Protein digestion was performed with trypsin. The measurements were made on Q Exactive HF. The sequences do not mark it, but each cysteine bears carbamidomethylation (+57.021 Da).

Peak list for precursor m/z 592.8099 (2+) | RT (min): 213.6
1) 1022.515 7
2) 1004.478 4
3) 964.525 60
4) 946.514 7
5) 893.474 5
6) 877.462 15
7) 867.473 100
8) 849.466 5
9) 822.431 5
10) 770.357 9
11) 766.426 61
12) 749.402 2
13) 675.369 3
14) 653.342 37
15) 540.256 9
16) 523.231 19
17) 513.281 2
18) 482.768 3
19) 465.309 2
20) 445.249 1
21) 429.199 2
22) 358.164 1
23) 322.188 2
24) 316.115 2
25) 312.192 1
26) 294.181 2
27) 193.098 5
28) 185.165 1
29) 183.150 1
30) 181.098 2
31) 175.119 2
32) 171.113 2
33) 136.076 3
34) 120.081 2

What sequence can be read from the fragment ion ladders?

Charge 2+ and m/z 592.8099 put the neutral mass of the precursor at 1183.605 Da.

Starting from water plus a proton (19.018), the y series reads from the C-terminus:
y1 175.119: +156.101 = R
y2 322.188: +147.069 = F
y 540.256: +218.068 = a gap that fits A + M(+15.99), or M + S (order open)
y 653.342: +113.086 = L/I
y 766.426: +113.084 = L/I
y 867.473: +101.047 = T
y 964.525: +97.052 = P
The gap from the last y ion to the whole peptide (MH+) is 220.09, which corresponds to a gap that fits G + Y (order open)

Together the steps give <gap 220.09>PTLL<gap 218.068>FR, with each open stretch written as its mass. I and L are not distinguished.

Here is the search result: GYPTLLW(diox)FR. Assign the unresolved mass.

The gap of 220.09 is GY, calculated 220.085.
The gap of 218.068 is W(diox), calculated 218.069.
The whole peptide comes to 1183.603 Da, against 1183.605 measured.

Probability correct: 90%
Explained peaks: 120.081 (immonium F) | 136.076 (immonium Y) | 175.119 (y_1) | 193.098 (a_2) | 294.181 (int(PTL-H2O)) | 312.192 (int(PTL)) | 322.188 (y_2) | 482.768 (y_7 2+) | 523.231 (y_3-NH3) | 540.256 (y_3) | 653.342 (y_4) | 749.402 (y_5-NH3) | 766.426 (y_5) | 849.466 (y_6-H2O) | 867.473 (y_6) | 946.514 (y_7-H2O) | 964.525 (y_7)